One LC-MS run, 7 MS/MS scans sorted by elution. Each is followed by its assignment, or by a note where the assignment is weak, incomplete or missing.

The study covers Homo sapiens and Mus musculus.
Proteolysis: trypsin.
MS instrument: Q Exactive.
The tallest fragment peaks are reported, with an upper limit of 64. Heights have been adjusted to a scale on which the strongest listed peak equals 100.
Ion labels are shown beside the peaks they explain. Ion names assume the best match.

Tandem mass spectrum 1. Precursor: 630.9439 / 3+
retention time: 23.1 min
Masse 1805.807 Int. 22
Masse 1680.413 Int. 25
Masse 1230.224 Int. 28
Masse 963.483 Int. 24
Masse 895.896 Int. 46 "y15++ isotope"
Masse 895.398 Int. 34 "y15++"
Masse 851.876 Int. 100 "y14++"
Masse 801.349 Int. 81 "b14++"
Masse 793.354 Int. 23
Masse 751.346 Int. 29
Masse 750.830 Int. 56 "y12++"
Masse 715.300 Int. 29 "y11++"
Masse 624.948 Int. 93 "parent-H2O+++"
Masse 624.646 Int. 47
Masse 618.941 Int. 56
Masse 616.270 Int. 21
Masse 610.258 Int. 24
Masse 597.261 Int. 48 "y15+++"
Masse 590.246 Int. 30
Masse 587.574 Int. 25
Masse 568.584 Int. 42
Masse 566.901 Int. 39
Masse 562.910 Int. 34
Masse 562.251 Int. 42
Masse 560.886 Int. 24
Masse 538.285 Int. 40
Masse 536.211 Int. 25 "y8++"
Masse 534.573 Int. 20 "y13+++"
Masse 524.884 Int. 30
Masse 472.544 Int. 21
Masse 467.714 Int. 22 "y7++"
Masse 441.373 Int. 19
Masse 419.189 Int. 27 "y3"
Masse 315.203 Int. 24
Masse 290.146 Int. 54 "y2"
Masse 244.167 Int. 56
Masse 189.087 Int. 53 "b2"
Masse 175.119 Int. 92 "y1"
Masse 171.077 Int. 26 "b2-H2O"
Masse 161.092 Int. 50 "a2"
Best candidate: TSTTAEKTDEEEKEDR, carrying a sodium ion in place of a proton (+21.982 Da) at an undetermined site (90%)

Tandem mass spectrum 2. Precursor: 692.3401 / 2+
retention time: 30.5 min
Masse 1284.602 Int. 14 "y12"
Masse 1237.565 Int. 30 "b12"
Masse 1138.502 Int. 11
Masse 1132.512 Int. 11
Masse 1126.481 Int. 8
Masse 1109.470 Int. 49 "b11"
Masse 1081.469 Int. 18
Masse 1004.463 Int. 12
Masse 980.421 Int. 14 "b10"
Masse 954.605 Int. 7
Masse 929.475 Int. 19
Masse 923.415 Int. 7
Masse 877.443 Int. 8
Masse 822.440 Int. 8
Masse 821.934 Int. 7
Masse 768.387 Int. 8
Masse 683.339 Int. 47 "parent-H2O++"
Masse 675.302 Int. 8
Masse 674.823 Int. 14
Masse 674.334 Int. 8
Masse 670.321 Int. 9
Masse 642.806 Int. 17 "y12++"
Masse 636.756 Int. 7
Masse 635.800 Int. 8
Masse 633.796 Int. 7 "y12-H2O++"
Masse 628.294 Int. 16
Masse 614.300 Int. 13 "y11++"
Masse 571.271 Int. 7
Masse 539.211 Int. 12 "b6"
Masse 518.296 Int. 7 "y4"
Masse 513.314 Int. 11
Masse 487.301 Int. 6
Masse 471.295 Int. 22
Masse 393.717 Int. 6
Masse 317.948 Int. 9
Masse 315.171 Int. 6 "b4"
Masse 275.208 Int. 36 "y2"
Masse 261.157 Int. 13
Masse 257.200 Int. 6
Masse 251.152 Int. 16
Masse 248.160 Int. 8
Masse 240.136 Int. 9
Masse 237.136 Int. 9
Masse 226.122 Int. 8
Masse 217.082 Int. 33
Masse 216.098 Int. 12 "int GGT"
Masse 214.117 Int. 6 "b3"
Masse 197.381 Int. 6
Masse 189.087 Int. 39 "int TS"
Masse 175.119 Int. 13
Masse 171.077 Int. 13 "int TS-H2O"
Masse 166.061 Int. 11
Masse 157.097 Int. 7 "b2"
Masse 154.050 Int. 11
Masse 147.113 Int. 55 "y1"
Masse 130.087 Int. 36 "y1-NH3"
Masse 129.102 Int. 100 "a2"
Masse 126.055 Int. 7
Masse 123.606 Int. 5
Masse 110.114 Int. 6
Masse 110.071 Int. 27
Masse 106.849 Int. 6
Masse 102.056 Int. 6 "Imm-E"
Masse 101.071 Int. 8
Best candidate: VGGTSDVEVNEKK and a sodium ion in place of a proton (+21.982 Da), position not fixed by the fragments (90%)

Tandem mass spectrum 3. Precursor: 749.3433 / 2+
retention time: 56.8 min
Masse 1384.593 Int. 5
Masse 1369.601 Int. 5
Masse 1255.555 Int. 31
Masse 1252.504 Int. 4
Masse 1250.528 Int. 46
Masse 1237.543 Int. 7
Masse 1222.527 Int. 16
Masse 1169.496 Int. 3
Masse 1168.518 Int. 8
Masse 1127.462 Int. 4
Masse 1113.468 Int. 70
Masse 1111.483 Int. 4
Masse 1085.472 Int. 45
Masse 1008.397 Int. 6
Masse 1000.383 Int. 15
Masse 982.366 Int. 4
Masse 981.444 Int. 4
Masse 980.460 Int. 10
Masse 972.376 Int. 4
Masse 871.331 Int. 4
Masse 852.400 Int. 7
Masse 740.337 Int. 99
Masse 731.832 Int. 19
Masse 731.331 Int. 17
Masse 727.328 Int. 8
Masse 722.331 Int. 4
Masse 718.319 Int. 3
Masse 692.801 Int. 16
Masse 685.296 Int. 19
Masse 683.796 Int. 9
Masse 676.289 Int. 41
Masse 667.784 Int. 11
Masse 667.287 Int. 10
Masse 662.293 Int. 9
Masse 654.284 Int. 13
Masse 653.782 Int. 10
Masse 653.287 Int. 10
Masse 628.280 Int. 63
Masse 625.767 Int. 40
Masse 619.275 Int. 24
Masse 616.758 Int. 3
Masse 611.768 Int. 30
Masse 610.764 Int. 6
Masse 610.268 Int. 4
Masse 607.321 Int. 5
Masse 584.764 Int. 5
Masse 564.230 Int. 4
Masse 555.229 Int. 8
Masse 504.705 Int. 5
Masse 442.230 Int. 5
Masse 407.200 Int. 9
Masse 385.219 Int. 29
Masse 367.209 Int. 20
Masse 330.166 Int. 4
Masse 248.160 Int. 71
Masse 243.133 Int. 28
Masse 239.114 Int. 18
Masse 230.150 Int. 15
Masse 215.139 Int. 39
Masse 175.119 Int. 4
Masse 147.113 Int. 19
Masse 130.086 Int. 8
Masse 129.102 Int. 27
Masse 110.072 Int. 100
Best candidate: no reliable match

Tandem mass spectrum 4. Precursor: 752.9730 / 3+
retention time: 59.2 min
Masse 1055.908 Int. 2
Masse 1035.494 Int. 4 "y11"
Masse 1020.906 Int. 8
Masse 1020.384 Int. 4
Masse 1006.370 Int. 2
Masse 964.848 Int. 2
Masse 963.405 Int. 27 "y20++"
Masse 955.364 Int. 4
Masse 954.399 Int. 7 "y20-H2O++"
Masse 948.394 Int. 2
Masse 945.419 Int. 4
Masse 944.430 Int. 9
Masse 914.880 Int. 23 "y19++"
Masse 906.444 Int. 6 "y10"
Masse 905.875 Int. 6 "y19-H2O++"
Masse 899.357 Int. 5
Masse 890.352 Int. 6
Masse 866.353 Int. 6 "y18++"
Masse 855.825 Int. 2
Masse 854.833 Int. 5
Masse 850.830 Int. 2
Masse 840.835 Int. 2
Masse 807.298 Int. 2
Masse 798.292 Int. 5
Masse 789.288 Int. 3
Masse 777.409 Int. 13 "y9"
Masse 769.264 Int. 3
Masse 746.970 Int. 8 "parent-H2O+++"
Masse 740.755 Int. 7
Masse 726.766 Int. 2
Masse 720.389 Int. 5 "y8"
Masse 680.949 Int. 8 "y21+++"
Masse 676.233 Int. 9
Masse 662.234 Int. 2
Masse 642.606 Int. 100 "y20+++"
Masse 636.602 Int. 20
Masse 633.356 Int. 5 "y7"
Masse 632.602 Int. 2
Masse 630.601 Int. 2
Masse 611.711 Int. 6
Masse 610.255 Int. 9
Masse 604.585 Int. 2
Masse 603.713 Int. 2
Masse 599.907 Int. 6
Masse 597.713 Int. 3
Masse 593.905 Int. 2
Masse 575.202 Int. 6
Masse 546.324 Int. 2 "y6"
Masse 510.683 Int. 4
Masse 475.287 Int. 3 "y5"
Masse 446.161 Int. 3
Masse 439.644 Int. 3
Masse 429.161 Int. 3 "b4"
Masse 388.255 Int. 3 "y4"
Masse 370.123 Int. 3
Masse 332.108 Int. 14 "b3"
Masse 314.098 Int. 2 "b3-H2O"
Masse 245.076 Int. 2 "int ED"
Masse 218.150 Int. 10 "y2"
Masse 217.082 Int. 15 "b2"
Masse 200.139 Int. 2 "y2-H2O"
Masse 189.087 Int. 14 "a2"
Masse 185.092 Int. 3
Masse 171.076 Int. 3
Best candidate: SEDPPGQEAGSEEEGSSASGLAK plus a calcium ion in place of two protons (+37.947 Da), site not determined (90%)

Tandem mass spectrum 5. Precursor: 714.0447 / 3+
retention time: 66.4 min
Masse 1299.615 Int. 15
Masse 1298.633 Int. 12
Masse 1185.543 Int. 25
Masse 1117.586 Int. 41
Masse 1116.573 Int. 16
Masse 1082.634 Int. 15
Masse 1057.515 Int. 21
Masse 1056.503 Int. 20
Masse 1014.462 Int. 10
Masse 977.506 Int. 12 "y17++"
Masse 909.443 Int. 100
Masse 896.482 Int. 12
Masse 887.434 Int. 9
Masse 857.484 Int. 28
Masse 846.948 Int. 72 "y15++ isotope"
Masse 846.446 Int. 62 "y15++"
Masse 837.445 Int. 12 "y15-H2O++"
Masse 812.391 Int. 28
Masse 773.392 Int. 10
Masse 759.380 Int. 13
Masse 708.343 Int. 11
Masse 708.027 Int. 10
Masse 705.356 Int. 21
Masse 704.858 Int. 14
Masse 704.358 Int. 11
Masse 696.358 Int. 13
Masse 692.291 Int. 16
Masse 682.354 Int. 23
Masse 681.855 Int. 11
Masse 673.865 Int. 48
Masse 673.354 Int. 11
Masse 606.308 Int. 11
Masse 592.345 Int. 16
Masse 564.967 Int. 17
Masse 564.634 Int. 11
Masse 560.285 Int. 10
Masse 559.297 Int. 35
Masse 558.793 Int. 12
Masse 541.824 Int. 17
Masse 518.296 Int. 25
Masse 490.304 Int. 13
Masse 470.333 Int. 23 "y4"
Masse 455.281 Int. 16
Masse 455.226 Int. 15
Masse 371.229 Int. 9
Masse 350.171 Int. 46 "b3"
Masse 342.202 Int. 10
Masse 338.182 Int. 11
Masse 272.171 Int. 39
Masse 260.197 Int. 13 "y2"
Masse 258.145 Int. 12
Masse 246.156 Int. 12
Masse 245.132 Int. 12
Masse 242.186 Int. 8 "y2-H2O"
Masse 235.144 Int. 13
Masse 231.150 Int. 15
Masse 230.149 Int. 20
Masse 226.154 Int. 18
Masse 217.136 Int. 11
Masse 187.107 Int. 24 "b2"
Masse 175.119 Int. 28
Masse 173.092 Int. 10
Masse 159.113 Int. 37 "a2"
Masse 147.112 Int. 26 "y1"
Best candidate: SVYVPGN[+0.9840]HTHQASYKPLLK (60%) or SVYVPGNHTHQ[+0.9840]ASYKPLLK (10%)
These differ only in where the modification sits.

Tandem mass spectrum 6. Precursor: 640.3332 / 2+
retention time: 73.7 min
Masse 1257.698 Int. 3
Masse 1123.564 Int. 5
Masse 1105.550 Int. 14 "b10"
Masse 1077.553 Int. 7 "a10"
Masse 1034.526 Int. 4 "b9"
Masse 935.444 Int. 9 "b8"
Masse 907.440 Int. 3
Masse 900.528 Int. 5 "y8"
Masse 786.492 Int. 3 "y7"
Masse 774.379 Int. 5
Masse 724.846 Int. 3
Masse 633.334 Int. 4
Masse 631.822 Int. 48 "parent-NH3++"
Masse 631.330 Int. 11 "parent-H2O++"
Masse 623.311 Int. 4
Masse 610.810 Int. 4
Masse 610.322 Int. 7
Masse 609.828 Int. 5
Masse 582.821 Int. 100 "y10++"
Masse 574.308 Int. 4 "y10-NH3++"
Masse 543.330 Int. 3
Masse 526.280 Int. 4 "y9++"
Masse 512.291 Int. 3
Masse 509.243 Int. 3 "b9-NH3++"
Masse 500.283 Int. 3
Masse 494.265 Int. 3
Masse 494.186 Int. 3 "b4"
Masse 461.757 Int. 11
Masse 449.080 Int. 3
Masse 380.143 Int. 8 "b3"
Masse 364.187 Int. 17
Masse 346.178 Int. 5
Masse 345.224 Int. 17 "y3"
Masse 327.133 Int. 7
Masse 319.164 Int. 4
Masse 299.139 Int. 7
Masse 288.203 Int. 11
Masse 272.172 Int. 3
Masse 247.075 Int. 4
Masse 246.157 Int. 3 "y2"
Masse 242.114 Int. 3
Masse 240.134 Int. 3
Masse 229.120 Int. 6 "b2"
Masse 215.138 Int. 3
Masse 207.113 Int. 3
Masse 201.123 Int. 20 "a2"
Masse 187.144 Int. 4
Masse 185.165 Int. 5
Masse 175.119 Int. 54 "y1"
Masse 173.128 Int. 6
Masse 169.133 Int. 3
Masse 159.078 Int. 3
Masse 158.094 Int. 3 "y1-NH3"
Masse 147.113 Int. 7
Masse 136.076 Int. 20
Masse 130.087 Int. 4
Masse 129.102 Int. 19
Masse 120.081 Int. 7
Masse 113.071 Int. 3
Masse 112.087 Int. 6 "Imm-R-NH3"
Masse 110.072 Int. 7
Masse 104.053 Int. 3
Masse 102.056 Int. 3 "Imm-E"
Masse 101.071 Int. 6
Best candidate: DLENLKAEVAR with a sodium ion in place of a proton (+21.982 Da); the site is not settled (90%)

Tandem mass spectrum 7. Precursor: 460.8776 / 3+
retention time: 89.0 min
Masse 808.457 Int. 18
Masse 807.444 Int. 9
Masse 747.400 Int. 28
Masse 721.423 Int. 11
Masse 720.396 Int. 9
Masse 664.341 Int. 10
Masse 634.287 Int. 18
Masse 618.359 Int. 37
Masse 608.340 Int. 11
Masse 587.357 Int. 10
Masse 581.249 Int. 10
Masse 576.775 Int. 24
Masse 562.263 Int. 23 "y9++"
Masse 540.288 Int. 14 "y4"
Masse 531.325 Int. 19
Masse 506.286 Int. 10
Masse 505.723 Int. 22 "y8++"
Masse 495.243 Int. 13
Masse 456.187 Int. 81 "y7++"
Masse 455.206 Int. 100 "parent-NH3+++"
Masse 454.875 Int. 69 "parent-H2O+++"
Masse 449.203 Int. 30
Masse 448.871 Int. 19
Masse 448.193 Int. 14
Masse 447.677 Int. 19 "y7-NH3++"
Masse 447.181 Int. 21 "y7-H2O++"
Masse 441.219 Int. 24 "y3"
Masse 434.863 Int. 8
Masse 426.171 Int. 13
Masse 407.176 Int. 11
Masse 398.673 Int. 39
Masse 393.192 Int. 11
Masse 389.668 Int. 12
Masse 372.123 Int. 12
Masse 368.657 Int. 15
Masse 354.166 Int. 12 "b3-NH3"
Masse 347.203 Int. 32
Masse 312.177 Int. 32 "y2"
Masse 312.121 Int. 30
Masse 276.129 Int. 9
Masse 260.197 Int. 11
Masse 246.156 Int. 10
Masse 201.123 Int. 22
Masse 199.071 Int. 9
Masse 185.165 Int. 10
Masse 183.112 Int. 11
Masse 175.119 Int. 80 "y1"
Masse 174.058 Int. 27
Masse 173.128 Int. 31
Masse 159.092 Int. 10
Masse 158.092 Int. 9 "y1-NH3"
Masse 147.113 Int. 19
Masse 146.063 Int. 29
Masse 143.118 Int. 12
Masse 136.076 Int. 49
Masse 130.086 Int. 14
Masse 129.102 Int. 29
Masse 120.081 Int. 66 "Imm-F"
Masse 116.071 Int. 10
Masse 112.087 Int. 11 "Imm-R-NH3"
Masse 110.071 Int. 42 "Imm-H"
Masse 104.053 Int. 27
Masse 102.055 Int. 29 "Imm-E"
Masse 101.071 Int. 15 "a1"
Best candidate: QELVDAFVEHR plus a calcium ion in place of two protons (+37.947 Da), site not determined (90%)